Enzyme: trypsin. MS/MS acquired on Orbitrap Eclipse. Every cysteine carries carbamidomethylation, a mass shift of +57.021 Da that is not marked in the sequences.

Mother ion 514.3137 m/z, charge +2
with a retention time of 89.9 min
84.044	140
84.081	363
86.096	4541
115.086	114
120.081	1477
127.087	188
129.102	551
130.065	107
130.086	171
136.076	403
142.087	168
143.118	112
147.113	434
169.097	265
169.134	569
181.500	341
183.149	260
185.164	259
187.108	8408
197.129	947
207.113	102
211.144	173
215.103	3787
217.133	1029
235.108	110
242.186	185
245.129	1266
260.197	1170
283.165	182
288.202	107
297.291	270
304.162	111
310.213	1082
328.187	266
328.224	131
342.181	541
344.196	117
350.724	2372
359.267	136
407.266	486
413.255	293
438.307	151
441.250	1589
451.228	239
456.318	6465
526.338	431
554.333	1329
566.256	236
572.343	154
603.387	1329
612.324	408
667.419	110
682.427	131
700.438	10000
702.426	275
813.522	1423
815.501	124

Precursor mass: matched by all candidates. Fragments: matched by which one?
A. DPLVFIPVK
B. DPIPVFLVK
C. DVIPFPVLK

Option: C; peptide: DVIPFPVLK.

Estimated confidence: 0.99
Explained peaks: 84.081 -> imm(K-17); 86.096 -> imm(L/I); 120.081 -> imm(F); 129.102 -> y(1)-18; 130.086 -> y(1)-17; 147.113 -> y(1); 169.134 -> int(PV-28); 183.149 -> int(IP-28); 187.108 -> a(2); 197.129 -> int(PV); 211.144 -> int(IP); 215.103 -> b(2); 217.133 -> int(PF-28); 242.186 -> y(2)-18; 245.129 -> int(PF); 260.197 -> y(2); 310.213 -> int(VIP); 328.187 -> b(3); 342.181 -> int(PFP); 344.196 -> int(FPV); 350.724 -> y(6)(2+); 359.267 -> y(3); 407.266 -> y(7)(2+); 438.307 -> y(4)-18; 441.250 -> int(PFPV); 456.318 -> y(4); 554.333 -> int(PFPVL); 603.387 -> y(5); 700.438 -> y(6); 813.522 -> y(7)